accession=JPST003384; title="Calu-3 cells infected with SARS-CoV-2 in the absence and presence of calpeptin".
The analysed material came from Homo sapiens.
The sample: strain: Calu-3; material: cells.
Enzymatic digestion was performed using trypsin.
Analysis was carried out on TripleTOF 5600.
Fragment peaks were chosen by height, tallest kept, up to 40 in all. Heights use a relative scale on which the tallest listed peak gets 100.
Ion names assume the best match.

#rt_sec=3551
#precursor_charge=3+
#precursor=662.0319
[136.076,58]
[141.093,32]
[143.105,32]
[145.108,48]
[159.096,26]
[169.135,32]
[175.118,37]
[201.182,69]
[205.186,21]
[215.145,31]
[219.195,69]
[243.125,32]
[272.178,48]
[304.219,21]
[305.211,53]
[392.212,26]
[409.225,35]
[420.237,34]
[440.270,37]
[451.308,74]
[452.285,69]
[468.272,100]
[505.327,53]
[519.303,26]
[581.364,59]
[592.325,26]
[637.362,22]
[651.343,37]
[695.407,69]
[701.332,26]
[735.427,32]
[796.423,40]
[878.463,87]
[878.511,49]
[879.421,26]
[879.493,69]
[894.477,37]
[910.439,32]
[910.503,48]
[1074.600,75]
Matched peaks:
175.118  y1
409.225  y3
651.343  y5
878.463  y8
1074.600  y10
468.272  b1
581.364  b2
695.407  b3
910.503  b5
136.076  immonium Y
Top hit: [+304.2054]-YLNTNPVGGLLEYAR - 0.99
Explained intensity: 34%
Bonds covered: 8 of 14
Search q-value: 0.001
Protein: Double-stranded RNA-specific adenosine deaminase (ADAR, P55265)
Protein positions: 722-736
Organism: Homo sapiens
Residues whose order the peaks leave open: T4-N5, P6-V7, G8-L10, L11-E12, Y13-A14